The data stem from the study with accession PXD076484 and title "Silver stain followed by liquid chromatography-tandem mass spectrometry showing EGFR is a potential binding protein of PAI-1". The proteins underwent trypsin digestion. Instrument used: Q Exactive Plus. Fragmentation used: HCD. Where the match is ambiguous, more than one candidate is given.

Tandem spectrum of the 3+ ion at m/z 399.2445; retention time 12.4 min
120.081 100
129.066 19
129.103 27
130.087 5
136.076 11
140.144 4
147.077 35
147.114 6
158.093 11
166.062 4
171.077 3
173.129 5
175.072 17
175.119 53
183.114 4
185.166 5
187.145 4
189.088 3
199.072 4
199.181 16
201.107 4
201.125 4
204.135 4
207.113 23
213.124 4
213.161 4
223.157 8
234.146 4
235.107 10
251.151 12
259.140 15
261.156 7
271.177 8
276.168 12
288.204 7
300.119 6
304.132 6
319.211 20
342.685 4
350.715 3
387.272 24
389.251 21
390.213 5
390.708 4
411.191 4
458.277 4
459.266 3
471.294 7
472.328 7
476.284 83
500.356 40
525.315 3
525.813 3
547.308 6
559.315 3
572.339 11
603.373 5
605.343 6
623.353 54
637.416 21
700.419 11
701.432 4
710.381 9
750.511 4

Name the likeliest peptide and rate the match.
KESTLHLVLR (prob. 0.99)

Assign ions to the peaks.
175.119 -> y1+ | 500.356 -> y4+ | 387.272 -> y3+ | 637.416 -> y5+ | 319.211 -> y5++ | 158.093 -> y1-NH3+ | 271.177 -> y2-NH3+ | 288.204 -> y2+ | 559.315 -> b5+ | 525.813 -> y9-H2O++ M+1 | 525.315 -> y9-H2O++

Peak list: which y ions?
y1, y2, y3, y4 and y5.

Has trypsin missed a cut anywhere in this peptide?
Number missed: 1, directly after K1.

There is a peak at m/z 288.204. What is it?
The identity of the m/z 288.204 peak is y2+: the last 2 residues (LR), charge 1+.